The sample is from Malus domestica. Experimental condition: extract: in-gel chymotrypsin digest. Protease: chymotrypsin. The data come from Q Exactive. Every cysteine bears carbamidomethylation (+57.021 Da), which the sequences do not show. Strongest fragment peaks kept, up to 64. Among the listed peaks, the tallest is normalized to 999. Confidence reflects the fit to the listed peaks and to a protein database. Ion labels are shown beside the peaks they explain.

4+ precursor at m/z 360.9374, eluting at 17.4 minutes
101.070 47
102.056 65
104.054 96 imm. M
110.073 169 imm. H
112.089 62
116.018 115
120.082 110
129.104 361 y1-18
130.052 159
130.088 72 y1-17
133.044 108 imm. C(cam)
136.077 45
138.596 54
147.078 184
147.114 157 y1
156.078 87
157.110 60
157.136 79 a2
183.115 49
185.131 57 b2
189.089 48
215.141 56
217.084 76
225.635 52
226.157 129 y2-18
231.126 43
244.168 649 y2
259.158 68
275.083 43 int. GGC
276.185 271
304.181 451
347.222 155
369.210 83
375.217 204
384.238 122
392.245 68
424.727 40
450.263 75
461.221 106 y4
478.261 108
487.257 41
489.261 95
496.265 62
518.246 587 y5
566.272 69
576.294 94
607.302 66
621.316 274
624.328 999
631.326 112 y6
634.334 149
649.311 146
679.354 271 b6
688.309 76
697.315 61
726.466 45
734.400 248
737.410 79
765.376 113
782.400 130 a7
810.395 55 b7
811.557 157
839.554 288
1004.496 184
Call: IADKHNMLGGCPK
Certainty: very high, 99%
Modified residues: only the fixed ones
Molecular formula: C60H101N19O18S2
Monoisotopic mass: 1439.7013 Da
Precursor mass error: +13.3 ppm
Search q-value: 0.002
Species: Schistosoma japonicum
Measured neutral mass: 1439.720 Da
Peptide ends: one end was not made by the enzyme